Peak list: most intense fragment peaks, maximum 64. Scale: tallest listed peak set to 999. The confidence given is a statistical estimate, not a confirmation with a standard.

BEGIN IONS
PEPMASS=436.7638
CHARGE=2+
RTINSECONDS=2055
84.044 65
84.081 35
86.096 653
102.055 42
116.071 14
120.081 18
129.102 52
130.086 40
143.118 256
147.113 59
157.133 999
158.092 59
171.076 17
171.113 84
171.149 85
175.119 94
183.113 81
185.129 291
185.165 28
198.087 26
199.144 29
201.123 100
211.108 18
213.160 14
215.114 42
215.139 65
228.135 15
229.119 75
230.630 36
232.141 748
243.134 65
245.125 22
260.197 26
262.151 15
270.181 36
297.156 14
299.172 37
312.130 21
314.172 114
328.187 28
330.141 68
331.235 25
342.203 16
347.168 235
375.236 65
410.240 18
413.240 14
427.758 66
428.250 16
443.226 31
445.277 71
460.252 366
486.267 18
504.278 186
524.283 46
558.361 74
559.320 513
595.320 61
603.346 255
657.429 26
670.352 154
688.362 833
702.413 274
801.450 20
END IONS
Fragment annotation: 147.113 y_1, 260.197 y_2, 331.235 y_3, 445.277 y_4, 558.361 y_5, 657.429 y_6, 428.250 b_4, 129.102 y_1-H2O, 130.086 y_1-NH3, 198.087 b_2-H2O, 297.156 b_3-H2O, 410.240 b_4-H2O, 524.283 b_5-H2O, 595.320 b_6-H2O, 427.758 prec-H2O^2+, 84.044 Imm-Q-NH3, 84.081 Imm-K-NH3, 86.096 Imm-L/I
Sequence: QSVINALK
Probability correct: 0.98
Elemental formula: C38H69N11O12; Error: +0.4 ppm; Bonds covered: 6 of 7; Protein: NADP-dependent oxidoreductase domain-containing protein (KIW84_055380, A0A9D4X078); Residues: 171-178
Apparently also in the isolation window: AVVVEISR (2+), giving 171.113 b_2, 175.119 y_1, 262.151 y_2, 270.181 b_3, 375.236 y_3, 504.278 y_4, 603.346 y_5, 702.413 y_6

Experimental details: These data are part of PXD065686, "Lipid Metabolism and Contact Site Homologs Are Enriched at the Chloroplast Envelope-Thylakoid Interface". The sample comes from Lathyrus oleraceus. The sample: material: chloroplast membrane fraction; extract: sucrose gradient membrane fraction, in-gel tryptic digest. enzyme=trypsin. Source instrument: Orbitrap Eclipse.